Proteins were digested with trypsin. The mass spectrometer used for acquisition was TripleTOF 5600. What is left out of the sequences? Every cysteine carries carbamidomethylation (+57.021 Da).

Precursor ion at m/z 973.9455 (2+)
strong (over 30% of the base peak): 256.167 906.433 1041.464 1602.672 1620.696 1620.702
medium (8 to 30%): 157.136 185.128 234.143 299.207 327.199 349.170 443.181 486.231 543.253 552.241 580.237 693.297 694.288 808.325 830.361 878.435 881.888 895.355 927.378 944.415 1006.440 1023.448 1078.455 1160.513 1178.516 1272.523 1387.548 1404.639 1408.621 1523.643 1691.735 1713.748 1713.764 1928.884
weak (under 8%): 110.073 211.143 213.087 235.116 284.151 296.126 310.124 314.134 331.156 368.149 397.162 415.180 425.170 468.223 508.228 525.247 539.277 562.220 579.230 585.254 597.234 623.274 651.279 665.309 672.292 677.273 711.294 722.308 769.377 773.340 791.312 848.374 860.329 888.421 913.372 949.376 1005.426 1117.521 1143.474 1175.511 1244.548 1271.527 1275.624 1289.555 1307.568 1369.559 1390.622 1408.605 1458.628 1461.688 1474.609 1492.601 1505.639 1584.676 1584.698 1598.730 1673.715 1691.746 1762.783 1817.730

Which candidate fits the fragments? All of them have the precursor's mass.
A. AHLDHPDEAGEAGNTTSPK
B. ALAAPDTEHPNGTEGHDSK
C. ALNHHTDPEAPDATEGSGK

B fits best.

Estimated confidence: near certain, 99%
Labelled peaks: 1041.464 = y10+ | 256.167 = b3+ | 1620.696 = y15+ | 1602.672 = y15-H2O+ | 906.433 = b9+ | 1023.448 = y10-H2O+ | 1178.516 = y11+ | 580.237 = int. PDTEH | 185.128 = b2+ | 1691.735 = y16+ | 543.253 = y5+ | 830.361 = y8+ | 349.170 = y3+ | 944.415 = y9+ | 1160.513 = y11-H2O+ | 443.181 = int. PDTE | 327.199 = b4+ | 1404.639 = b14+ | 486.231 = y4+ | 1713.748 = b17+ | 881.888 = y17++ | 878.435 = a9+ | 1523.643 = y14+ | 299.207 = a4+ | 234.143 = y2+ | 927.378 = y9-NH3+ | 157.136 = a2+ | 1289.555 = y12-H2O+ | 1673.715 = y16-H2O+ | 1307.568 = y12+ | 314.134 = int. PDT | 672.292 = y6+ | 213.087 = int. PD | 773.340 = y7+ | 1598.730 = b16+ | 1117.521 = b11+ | 1408.605 = y13+ | 1505.639 = y14-H2O+ | 769.377 = b8+ | 848.374 = b17-H2O++ | 296.126 = int. PDT-H2O | 539.277 = b6+ | 468.223 = y4-H2O+ | 1390.622 = y13-H2O+ | 1762.783 = y17+ | 1461.688 = b15+ | 110.073 = H immonium | 888.421 = b9-H2O+ | 525.247 = y5-H2O+ | 331.156 = y3-H2O+